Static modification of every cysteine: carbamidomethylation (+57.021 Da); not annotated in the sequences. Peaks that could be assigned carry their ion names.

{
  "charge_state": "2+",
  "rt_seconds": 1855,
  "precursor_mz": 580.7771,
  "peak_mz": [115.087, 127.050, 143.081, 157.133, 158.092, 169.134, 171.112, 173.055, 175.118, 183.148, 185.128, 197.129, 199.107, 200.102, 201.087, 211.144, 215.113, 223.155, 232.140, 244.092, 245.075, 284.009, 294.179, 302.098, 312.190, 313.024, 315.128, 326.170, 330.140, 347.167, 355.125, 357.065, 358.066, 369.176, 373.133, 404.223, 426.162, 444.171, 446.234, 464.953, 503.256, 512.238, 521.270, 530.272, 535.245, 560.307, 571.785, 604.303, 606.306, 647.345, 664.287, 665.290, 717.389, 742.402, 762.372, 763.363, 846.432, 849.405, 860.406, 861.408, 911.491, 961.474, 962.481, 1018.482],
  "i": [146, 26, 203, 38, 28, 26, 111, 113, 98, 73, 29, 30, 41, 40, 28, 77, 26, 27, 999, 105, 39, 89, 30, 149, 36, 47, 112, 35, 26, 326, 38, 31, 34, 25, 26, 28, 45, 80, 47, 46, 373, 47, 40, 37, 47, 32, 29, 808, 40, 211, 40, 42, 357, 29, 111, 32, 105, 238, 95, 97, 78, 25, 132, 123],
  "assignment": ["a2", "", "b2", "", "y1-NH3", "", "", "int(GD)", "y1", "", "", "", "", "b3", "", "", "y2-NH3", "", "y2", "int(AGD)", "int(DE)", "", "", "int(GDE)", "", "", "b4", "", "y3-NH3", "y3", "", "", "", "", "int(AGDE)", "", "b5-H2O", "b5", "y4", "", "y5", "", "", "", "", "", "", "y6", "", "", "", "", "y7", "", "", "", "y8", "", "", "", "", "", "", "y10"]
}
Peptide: AAGDEITGVN(deam)GR, 99%
Calculated monoisotopic mass: 1159.5469 Da
Mass error: -6.3 ppm
Backbone bonds with an ion: 10 of 11
From protein: PRKCA-binding protein (PICK1, Q9NRD5)
Precursor neutral mass: 1159.540 Da
Order not shown by the fragments: none

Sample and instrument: Organism(s): Homo sapiens. These are HCD spectra.